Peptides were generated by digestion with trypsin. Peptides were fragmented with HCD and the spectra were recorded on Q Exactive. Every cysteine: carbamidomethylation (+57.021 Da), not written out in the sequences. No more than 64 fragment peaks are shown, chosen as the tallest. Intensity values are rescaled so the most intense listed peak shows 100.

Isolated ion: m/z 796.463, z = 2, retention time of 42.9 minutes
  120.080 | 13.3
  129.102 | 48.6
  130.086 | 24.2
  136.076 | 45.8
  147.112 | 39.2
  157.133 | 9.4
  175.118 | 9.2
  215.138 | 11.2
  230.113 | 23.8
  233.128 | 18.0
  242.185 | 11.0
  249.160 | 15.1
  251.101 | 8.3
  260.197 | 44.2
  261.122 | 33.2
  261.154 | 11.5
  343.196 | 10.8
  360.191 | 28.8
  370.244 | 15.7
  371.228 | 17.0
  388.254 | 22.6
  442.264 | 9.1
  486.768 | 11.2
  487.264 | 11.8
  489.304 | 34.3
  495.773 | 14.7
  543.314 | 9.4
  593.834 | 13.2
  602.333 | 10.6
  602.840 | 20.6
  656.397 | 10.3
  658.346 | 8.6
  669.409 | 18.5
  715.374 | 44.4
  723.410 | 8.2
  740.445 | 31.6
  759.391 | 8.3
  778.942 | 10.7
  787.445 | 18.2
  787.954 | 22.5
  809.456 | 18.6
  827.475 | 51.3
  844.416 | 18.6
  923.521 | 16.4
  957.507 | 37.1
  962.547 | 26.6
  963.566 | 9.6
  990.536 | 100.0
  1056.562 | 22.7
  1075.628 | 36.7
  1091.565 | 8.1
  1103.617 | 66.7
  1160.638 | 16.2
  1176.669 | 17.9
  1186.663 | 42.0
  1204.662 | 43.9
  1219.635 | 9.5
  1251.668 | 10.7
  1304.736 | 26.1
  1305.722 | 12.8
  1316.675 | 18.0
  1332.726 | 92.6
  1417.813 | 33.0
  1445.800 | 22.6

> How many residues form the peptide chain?
The peptide has 14 residues.

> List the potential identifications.
AIRNTIASYLTQIK
Match confidence: 99%

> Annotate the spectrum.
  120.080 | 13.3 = ?
  129.102 | 48.6 = y1-H2O
  130.086 | 24.2 = y1-NH3
  136.076 | 45.8 = imm(Y)
  147.112 | 39.2 = y1
  157.133 | 9.4 = a2
  175.118 | 9.2 = ?
  215.138 | 11.2 = int(TI)
  230.113 | 23.8 = int(TQ)
  233.128 | 18.0 = ?
  242.185 | 11.0 = y2-H2O
  249.160 | 15.1 = ?
  251.101 | 8.3 = int(SY)
  260.197 | 44.2 = y2
  261.122 | 33.2 = ?
  261.154 | 11.5 = ?
  343.196 | 10.8 = int(LTQ)
  360.191 | 28.8 = ?
  370.244 | 15.7 = y3-H2O
  371.228 | 17.0 = y3-NH3
  388.254 | 22.6 = y3
  442.264 | 9.1 = ?
  486.768 | 11.2 = b9-H2O++
  487.264 | 11.8 = b9-NH3++
  489.304 | 34.3 = y4
  495.773 | 14.7 = b9++
  543.314 | 9.4 = b10-H2O++
  593.834 | 13.2 = b11-H2O++
  602.333 | 10.6 = ?
  602.840 | 20.6 = b11++
  656.397 | 10.3 = ?
  658.346 | 8.6 = b12-NH3++
  669.409 | 18.5 = b6
  715.374 | 44.4 = ?
  723.410 | 8.2 = b13++
  740.445 | 31.6 = b7
  759.391 | 8.3 = ?
  778.942 | 10.7 = ?
  787.445 | 18.2 = precursor-H2O++
  787.954 | 22.5 = precursor-NH3++
  809.456 | 18.6 = b8-H2O
  827.475 | 51.3 = b8
  844.416 | 18.6 = ?
  923.521 | 16.4 = y8
  957.507 | 37.1 = ?
  962.547 | 26.6 = a9
  963.566 | 9.6 = ?
  990.536 | 100.0 = b9
  1056.562 | 22.7 = ?
  1075.628 | 36.7 = a10
  1091.565 | 8.1 = ?
  1103.617 | 66.7 = b10
  1160.638 | 16.2 = ?
  1176.669 | 17.9 = a11
  1186.663 | 42.0 = b11-H2O
  1204.662 | 43.9 = b11
  1219.635 | 9.5 = ?
  1251.668 | 10.7 = ?
  1304.736 | 26.1 = a12
  1305.722 | 12.8 = ?
  1316.675 | 18.0 = ?
  1332.726 | 92.6 = b12
  1417.813 | 33.0 = a13
  1445.800 | 22.6 = b13

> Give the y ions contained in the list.
y1, y2, y3, y4 and y8.

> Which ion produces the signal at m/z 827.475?
The ion b8 accounts for m/z 827.475: the first 8 residues (AIRNTIAS), charge 1+.

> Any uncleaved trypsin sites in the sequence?
Missed cleavages: 1; C-terminal to R3.

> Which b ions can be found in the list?
b6, b7, b8, b9, b10, b11, b12 and b13.